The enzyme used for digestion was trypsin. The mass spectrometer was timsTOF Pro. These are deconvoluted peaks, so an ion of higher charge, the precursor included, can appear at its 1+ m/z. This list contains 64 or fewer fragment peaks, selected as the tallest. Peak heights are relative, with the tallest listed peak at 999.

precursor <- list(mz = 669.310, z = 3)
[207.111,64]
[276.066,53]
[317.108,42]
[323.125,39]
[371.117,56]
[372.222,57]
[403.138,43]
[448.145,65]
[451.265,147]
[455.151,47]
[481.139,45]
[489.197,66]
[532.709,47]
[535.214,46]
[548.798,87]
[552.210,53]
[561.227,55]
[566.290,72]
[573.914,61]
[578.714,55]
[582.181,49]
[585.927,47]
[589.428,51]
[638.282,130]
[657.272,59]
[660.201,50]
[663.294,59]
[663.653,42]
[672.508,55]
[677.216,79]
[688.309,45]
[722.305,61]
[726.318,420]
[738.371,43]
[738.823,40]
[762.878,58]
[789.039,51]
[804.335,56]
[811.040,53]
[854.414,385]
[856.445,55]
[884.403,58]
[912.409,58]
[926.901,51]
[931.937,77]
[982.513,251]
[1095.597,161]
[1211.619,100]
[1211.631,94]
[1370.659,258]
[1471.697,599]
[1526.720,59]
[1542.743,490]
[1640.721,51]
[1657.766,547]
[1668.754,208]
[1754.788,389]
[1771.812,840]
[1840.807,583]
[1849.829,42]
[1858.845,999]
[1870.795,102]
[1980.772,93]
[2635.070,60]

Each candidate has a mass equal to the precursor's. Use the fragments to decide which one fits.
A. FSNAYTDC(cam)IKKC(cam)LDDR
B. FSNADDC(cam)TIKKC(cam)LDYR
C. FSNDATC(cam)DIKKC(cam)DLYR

FSNDATC(cam)DIKKC(cam)DLYR, labeled C. Looking at matched b and y ions, we get 3 for A, 11 for B and 14 for C.

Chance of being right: 99%
Annotated peaks: y3 451.265, y4 566.290, y5 726.318, y6 854.414, y7 982.513, y8 1095.597, y10 1370.659, y11 1471.697, y12 1542.743, y13 1657.766, y14 1771.812, y15 1858.845, b5 535.214, b14 1668.754, y12-H2O^2+ 762.878, y13-NH3 1640.721, y14-NH3 1754.788, y15-H2O 1840.807, a2 207.111, p-H2O^3+ 663.294, int. C(cam)D 276.066, int. SND 317.108, int. C(cam)DLY 552.210